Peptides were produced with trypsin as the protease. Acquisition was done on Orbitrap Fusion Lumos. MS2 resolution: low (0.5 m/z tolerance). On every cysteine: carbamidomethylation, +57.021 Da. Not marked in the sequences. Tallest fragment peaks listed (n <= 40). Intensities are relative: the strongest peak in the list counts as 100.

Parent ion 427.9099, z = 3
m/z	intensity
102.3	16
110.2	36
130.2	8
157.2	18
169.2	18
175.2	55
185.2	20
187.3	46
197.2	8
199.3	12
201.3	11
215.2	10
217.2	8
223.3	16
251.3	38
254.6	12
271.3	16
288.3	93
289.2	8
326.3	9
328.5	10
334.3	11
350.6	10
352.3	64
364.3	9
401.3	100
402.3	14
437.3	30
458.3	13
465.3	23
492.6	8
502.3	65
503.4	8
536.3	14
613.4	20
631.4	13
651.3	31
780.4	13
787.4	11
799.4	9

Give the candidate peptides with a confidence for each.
{"TLHLADETLIR": "99%"}

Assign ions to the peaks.
110.2 imm. H; 175.2 y1; 187.3 a2; 197.2 b2-18; 201.3 y3^2+; 215.2 b2; 288.3 y2; 326.3 b6^2+; 334.3 b3-18; 352.3 b3; 401.3 y3; 402.3 y3 isotope; 437.3 a4; 465.3 b4; 502.3 y4; 503.4 y4 isotope; 536.3 b5; 613.4 y5-18; 631.4 y5; 651.3 b6; 780.4 b7

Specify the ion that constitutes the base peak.
m/z 401.3 = y3; the last 3 residues (LIR), charge 1+.

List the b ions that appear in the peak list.
b2, b3, b4, b5, b6 and b7.

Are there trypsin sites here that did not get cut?
None present.

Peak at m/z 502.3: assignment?
Assignment for m/z 502.3: y4, i.e. the last 4 residues (TLIR), charge 1+.